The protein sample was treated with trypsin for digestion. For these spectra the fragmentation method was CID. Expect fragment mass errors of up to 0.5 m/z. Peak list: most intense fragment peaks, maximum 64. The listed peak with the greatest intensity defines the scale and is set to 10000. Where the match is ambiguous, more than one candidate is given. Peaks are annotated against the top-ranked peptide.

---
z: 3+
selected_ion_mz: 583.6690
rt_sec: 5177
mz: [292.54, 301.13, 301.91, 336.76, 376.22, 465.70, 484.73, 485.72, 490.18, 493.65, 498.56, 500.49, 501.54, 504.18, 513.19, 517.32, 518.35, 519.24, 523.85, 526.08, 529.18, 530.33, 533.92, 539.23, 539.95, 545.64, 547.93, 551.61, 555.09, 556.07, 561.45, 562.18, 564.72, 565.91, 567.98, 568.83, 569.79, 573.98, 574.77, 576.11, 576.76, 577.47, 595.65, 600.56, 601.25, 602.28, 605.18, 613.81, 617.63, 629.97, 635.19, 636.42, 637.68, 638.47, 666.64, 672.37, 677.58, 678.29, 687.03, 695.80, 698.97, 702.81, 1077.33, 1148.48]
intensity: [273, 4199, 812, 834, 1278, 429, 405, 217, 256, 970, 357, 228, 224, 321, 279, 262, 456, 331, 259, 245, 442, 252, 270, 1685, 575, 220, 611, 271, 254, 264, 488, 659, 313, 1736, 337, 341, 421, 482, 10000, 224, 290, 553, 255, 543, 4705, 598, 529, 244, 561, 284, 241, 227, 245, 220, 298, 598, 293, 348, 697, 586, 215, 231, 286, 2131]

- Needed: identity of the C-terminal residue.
  Lysine, i.e. K.

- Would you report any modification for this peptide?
  Yes, the following: a TMT 6/10/11-plex tag on the N-terminus, carbamidomethylation on C6 and a TMT 6/10/11-plex tag on K11.

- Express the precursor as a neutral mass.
  Neutral mass = 3 × (m/z − 1.00728) = 1747.985 Da.

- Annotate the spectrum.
  301.13: a1
336.76: y4(2+)
376.22: y1
490.18: y6(2+)
504.18: y2
539.23: b7(2+)
565.91: b8-H2O(2+)
574.77: b8(2+)
601.25: y3
602.28: y3+i
672.37: y4
1148.48: b8

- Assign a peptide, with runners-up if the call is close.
  [TMT6plex]-VWAIAC[Carbamidomethyl]FAPQK[TMT6plex] 99%

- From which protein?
  Protein argonaute-1 (Ago1, Q8CJG1), residues 448 to 458.